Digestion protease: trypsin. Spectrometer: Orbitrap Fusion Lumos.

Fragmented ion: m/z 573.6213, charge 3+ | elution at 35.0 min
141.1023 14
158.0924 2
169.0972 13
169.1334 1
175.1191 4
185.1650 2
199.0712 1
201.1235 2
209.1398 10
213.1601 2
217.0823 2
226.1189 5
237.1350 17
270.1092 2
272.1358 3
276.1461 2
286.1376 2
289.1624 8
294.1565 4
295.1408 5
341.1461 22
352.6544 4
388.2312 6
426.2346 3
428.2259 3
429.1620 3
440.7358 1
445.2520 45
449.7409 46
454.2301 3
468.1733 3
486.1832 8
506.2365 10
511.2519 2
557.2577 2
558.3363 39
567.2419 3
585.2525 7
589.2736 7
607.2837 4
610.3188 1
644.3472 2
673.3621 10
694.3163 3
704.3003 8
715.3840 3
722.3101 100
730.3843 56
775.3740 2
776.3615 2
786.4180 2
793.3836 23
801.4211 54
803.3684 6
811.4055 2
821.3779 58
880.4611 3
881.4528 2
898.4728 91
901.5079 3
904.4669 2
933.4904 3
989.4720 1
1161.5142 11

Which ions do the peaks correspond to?
722.31 -> b7, 898.47 -> y10, 821.38 -> b8, 730.38 -> y8, 801.42 -> y9, 449.74 -> y10^2, 445.25 -> y5, 558.34 -> y6, 793.38 -> a8, 341.15 -> int PAGD, 237.14 -> b2, 141.10 -> int PA-CO, 169.10 -> int PA, 1161.51 -> b12, 506.24 -> b5, 673.36 -> y7, 209.14 -> a2, 289.16 -> y3, 704.30 -> b7-H2O, 589.27 -> b6-H2O, 803.37 -> b8-H2O, 388.23 -> y4, 226.12 -> int PAG, 295.14 -> b6-H2O^2, 607.28 -> b6, 294.16 -> b3, 352.65 -> b7-H2O^2, 175.12 -> y1, 880.46 -> y10-H2O, 272.14 -> y3-NH3, 454.23 -> int PAGDI, 429.16 -> int PN[Deamidated]TD, 694.32 -> a7, 428.23 -> y5-NH3, 881.45 -> y10-NH3, 276.15 -> b3-H2O, 217.08 -> int N[Deamidated]T, 286.14 -> int GDI, 158.09 -> y1-NH3, 270.11 -> int GPN[Deamidated], 511.25 -> int PAGDIG, 199.07 -> int N[Deamidated]T-H2O, 989.47 -> b10, 440.74 -> y10-H2O^2

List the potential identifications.
#1 HVGPN[Deamidated]TDVPAGDIGVGGR (confident)

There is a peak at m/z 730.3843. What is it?
m/z 730.3843 is identified as y8, representing the last 8 residues (GDIGVGGR), charge 1+.

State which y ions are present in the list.
y1, y3, y4, y5, y6, y7, y8, y9 and y10.